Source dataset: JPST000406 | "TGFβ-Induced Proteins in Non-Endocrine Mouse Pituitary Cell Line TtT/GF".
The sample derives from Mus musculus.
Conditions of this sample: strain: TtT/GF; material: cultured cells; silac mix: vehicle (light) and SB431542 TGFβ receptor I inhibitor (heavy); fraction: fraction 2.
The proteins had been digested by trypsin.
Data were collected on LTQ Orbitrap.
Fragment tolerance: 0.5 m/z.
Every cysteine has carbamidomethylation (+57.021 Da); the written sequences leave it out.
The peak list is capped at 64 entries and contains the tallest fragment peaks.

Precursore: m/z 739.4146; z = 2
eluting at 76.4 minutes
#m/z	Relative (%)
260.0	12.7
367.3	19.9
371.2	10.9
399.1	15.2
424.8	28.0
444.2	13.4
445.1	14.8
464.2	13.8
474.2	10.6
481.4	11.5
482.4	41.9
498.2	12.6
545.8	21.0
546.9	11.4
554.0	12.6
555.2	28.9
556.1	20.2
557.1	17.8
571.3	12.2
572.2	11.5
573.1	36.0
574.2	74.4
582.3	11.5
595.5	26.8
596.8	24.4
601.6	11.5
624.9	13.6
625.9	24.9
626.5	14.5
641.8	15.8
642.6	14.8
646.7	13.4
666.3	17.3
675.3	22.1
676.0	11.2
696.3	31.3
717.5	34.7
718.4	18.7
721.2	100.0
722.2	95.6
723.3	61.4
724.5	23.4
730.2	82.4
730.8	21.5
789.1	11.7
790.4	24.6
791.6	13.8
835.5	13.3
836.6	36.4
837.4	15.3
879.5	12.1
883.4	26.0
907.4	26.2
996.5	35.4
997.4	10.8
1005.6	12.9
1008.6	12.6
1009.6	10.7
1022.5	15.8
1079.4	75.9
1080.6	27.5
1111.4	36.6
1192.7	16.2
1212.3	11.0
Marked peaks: y3 367.3 | y4 482.4 | y5 595.5 | y7 836.6 | y8 907.4 | y9 1022.5 | y10 1079.4 | y11 1192.7 | y11²⁺ 596.8 | b4 399.1 | b6 571.3 | b9 883.4 | b10 996.5 | b11 1111.4 | y4-H2O 464.2 | a4 371.2 | prec-H2O²⁺ 730.2 | y7 13C 837.4 | b10 13C 997.4 | y10 13C 1080.6
Best hit: GEVLGDALQLDTLK(+6.02)
Match confidence: almost certain
Modified residues: a heavy SILAC label on K14; Molecular formula: C58[13C]6H110N16O23; Explained intensity: 36%; Taxon: Mus musculus; Measured neutral mass: 1476.815 Da; Residues whose order the peaks leave open: G1-V3, L8-Q9, T12-K14